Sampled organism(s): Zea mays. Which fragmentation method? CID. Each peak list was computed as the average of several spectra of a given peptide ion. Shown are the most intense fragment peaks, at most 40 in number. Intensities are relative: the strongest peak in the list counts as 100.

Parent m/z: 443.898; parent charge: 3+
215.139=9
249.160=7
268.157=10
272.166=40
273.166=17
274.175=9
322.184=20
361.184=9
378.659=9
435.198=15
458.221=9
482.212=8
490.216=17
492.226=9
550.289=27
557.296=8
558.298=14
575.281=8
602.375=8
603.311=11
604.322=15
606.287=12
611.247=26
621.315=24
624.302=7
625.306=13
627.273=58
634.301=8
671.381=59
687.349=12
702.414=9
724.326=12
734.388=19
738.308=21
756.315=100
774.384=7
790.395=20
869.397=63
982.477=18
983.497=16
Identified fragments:
490.216  y(4)
627.273  y(5) +H
756.315  y(6) +E
378.659  y(6)++
869.397  y(7) +I
435.198  y(7)++
982.477  y(8) +L
738.308  y(6)-H2O
Call: LAYLIEHEADR [99%]
Modifications: none | Molecular formula: C59H92N16O19 | Calculated mass: 1328.6725 Da | Share of listed intensity explained: 38%